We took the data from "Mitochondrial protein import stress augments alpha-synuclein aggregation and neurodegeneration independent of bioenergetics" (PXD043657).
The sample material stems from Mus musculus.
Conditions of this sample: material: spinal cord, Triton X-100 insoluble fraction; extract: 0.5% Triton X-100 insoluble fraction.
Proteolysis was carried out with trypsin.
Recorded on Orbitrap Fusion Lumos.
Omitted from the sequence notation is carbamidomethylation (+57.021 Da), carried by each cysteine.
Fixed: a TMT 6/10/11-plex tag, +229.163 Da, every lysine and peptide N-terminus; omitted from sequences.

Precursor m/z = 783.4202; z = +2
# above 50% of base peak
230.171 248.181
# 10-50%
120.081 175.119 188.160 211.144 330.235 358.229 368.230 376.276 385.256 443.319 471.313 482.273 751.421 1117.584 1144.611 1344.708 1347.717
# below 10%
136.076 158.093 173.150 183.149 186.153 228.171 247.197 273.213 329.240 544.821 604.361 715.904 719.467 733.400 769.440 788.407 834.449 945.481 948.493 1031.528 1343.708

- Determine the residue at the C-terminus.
  Arginine (R).

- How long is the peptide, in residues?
  The peptide is 11 residues long.

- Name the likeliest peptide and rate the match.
  QIM(ox)NTSFNPLR (99%)

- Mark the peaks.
  175.119 y1, 385.256 y3, 733.400 y6, 834.449 y7, 948.493 y8, 358.229 b1, 471.313 b2, 158.093 y1-NH3, 368.230 y3-NH3, 482.273 y4-NH3, 1031.528 y9-CH4SO, 1144.611 y10-CH4SO, 769.440 b5-CH4SO, 1117.584 b8-CH4SO, 330.235 a1, 443.319 a2, 751.421 prec-CH4SO++, 120.081 F immonium, 230.171 whole tag

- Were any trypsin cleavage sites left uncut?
  Missed sites: 0.

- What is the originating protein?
  Lipase maturation factor 1 (Lmf1, Q3U3R4), residues 393 to 403.

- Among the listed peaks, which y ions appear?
  y1, y3, y6, y7 and y8.

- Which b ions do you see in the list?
  b1 and b2.